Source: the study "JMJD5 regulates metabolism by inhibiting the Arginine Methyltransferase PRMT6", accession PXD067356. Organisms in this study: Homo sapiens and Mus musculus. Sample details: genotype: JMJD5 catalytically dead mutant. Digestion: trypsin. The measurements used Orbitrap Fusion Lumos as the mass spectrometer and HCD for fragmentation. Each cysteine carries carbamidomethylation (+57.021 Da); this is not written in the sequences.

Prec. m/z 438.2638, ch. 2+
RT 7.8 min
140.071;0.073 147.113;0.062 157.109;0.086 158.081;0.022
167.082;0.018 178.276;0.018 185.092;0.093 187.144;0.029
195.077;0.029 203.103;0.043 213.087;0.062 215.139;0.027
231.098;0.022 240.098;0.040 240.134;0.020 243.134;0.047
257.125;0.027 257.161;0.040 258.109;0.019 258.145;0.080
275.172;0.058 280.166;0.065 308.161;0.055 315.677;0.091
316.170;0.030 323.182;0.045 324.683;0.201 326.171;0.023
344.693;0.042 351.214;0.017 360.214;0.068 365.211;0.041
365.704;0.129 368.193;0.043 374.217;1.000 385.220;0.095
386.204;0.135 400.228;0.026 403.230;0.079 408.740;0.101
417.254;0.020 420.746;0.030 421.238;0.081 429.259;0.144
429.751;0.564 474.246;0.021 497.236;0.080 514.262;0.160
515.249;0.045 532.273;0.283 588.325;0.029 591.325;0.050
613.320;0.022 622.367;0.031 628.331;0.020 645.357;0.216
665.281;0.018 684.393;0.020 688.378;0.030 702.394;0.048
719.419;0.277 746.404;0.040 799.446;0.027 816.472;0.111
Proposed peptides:
#1 RPGYRVK, probability 99%
PTMs: none | Monoisotopic mass: 874.5137 Da | Measured neutral mass: 874.513 Da | Order not fixed by the main ion series: G3-Y4
Ions assigned:
147.113 → y1+
622.367 → y5+
719.419 → y6+
360.214 → y6++
474.246 → b4+
315.677 → b5++
365.211 → b6++
702.394 → y6-NH3+
613.320 → b5-NH3+
429.259 → precursor-H2O++
429.751 → precursor-NH3++